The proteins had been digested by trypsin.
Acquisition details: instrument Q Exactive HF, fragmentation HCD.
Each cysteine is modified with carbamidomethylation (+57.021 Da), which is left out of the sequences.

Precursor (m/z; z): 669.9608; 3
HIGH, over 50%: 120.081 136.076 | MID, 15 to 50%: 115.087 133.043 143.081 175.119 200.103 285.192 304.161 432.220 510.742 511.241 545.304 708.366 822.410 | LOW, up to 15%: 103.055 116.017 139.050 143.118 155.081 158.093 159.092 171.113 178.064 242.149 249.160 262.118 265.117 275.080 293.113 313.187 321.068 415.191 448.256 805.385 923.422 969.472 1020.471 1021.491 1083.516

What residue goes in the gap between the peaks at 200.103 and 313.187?
Subtraction gives 113.084, which matches the residue mass of leucine or isoleucine (L/I) (113.084).

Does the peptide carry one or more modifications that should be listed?
No reportable modification.

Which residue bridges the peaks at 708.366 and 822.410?
The observed gap, 114.044, agrees with the residue mass of asparagine (N), 114.043.

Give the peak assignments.
175.119,y1 +R
304.161,y2 +E
432.220,y3 +Q
545.304,y4 +L
708.366,y5 +Y
822.410,y6 +N
969.472,y7 +F
1083.516,y8 +N
143.081,b2 +AA
200.103,b3 +G
313.187,b4 +L
158.093,y1-17
415.191,y3-17
805.385,y6-17
115.087,a2
285.192,a4
143.118,internal-GL-28
171.113,internal-GL
242.149,internal-LQ
262.118,internal-NF
265.117,internal-YE-28
275.080,internal-CN
293.113,internal-YE
321.068,internal-CC
120.081,immonium F
133.043,immonium C(cam)
136.076,immonium Y

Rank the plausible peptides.
AAGLYECCNFNYLQER, firm

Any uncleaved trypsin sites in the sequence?
None were missed.

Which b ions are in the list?
b2, b3 and b4.